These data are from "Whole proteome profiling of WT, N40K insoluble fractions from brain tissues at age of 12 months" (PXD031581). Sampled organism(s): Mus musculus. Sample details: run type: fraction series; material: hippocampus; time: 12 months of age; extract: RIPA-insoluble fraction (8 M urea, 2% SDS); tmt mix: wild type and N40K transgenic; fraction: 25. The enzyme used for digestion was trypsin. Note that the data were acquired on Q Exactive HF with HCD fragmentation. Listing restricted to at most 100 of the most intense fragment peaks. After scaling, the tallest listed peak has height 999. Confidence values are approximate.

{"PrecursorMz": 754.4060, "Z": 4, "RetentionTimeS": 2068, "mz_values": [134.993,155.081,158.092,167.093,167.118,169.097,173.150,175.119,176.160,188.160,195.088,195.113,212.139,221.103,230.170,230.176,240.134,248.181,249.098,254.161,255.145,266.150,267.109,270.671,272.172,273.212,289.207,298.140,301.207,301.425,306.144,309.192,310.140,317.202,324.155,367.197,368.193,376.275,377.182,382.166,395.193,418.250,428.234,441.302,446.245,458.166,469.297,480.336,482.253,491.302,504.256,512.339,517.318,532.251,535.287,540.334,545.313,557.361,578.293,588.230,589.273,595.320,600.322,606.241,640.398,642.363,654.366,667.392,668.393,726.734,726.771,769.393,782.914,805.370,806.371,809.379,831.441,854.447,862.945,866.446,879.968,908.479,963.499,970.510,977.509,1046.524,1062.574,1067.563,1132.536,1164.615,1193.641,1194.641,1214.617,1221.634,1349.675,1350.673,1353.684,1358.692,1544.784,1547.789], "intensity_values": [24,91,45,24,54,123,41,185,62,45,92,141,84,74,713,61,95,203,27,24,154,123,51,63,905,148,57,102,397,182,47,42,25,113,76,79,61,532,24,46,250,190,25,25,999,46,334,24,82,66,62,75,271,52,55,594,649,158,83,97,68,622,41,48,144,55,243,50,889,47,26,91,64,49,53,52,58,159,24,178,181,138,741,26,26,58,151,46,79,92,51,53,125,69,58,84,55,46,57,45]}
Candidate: (+229.16)-APAAQPPAEHGPPPPRPAPGPAEPPEPR - fairly confident, 90%
Modified residues: a TMT 6/10/11-plex tag on the N-terminus | Formula: C133[13C]4H209N38[15N]O38 | Neutral mass: 3013.595 Da | Residues whose order the peaks leave open: P2-A3, P6-E9, P14-R16, P17-A18, P19-E23, P24-E26
Assigned peaks:
| m/z | ion |
|---|---|
| 158.092 | y1-NH3 |
| 175.119 | y1 |
| 230.170 | intact tag |
| 240.134 | int. PAA |
| 254.161 | y2-H2O |
| 255.145 | y2-NH3 |
| 266.150 | int. PPA |
| 272.172 | y2 |
| 273.212 | a1 |
| 298.140 | int. PAE |
| 301.207 | b1 |
| 306.144 | int. EPP-H2O |
| 324.155 | int. EPP |
| 368.193 | int. PAAQ |
| 395.193 | int. PPAE |
| 441.302 | a3 |
| 469.297 | b3 |
| 512.339 | a4 |
| 532.251 | int. PPAEH |
| 540.334 | b4 |
| 578.293 | y5-NH3 |
| 589.273 | int. PPAEHG |
| 595.320 | y5 |
| 600.322 | b10++ |
| 640.398 | a5 |
| 668.393 | b5 |
| 782.914 | y15++ |
| 831.441 | y16++ |
| 879.968 | y17++ |
| 908.479 | y18++ |
| 1046.524 | y10 |
| 1062.574 | b9 |
| 1214.617 | y12 |
| 1353.684 | y13-NH3 |
Another precursor seems to contribute: (+229.16)-SEVPPDYDK(+229.16), 2+, precursor 754.41. Ions: y1 376.275, b2 446.245, y2 491.302, b3 545.313, b4 642.363, y3 654.366, y4 769.393, b6 854.447, y5 866.446, y6 963.499, b8 1132.536